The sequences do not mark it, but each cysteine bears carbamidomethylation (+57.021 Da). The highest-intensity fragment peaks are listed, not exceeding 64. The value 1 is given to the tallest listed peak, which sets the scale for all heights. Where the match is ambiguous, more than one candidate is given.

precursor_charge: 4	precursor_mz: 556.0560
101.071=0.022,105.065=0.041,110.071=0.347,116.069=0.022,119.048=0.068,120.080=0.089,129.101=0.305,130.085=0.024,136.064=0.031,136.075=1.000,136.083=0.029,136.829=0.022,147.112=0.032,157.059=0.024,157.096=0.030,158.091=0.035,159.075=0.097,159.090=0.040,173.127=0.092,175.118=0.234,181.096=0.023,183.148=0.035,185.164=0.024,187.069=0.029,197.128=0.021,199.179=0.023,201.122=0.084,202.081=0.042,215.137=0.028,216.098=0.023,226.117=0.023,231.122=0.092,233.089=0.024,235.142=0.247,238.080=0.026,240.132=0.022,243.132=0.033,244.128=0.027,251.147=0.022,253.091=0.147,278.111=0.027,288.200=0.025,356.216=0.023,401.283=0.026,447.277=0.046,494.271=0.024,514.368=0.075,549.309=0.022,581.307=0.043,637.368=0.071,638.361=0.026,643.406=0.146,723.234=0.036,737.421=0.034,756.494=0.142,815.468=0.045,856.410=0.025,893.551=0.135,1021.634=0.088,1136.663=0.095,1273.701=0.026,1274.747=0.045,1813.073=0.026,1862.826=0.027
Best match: VYNSQGVSIHDKHIEIIIR (secure, 99%)
PTMs: none; Chemical formula: C99H161N29O29; Protein: DNA-directed RNA polymerase subunit beta' (rpoC, Q8CJT1); Species: Streptomyces coelicolor; Observed mass: 2220.195 Da; Order not fixed by the main ion series: V1-Q5, G6-V7, S8-I9
Marked peaks:
101.071  Q immonium
110.071  H immonium
129.101  int GV-CO
136.075  Y immonium
157.096  int GV
158.091  y1-NH3
173.127  int SI-CO
175.118  y1
201.122  int SI
202.081  int NS
215.137  int IE-CO
216.098  int SQ
235.142  a2
243.132  int IE
244.128  int DK
251.147  int IH
253.091  int HD
278.111  int YN
288.200  y2
356.216  int IEI
401.283  y3
447.277  y7++
494.271  int IHDK
514.368  y4
637.368  y10++
643.406  y5
737.421  y12++
756.494  y6
815.468  y14++
893.551  y7
1021.634  y8
1136.663  y9

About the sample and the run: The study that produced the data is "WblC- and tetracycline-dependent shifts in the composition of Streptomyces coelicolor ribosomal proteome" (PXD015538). Origin (species): Streptomyces coelicolor A3(2). The study tests whether the antibiotic-responsive transcription factor WblC (WhiB7) changes the protein composition of ribosomes during tetracycline stress in Streptomyces coelicolor. 70S ribosome fractions from untreated wild type, tetracycline-treated wild type and tetracycline-treated ΔwblC cells were compared by label-free quantitative proteomics. Experimental condition: strain: A3(2); material: 70S ribosome fraction; genotype: wblC deletion mutant; treatment: tetracycline; dose: 0.25 µg/ml; time: 2 h. Digestion of the proteins employed trypsin. Run on Q Exactive, fragmented with HCD.